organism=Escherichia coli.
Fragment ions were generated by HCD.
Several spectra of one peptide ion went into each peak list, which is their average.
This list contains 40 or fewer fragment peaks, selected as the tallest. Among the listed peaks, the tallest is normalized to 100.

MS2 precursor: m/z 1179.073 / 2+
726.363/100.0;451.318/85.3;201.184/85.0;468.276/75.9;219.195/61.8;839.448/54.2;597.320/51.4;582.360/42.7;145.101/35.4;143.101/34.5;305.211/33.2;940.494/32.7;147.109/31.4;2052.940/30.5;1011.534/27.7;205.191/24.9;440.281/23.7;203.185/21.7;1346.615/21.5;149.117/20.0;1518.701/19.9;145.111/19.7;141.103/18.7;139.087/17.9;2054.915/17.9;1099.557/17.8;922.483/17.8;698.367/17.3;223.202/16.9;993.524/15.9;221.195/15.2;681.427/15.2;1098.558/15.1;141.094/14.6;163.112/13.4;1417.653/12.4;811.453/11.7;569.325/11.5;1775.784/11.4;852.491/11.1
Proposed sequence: [+304.2054]-YEEITASC[+57.0215]SC[+57.0215]GNVMK[+304.2054] 0.99
Mods: an iTRAQ 8-plex tag on the N-terminus, carbamidomethylation on C8, carbamidomethylation on C10 and an iTRAQ 8-plex tag on K15 | Formula: C84[13C]14H161N25[15N]2O33S3 | Calculated monoisotopic mass: 2356.1323 Da | Protein: Large ribosomal subunit protein bL31 (rpmE, P0A7M9) | Location: 9-23 | Order not shown by the fragments: S9-C10, G11-N12
Fragment ions: 726.363 [b3]; 451.318 [y1]; 468.276 [b1]; 839.448 [b4]; 597.320 [b2]; 582.360 [y2]; 305.211 [intact tag]; 940.494 [b5]; 1011.534 [b6]; 440.281 [a1]; 1346.615 [y9]; 1518.701 [y11]; 1099.557 [y7]; 922.483 [b5-H2O]; 698.367 [a3]; 993.524 [b6-H2O]; 681.427 [y3]; 1098.558 [b7]; 1417.653 [y10]; 811.453 [a4]; 569.325 [a2]; 1775.784 [b13]; 852.491 [y5]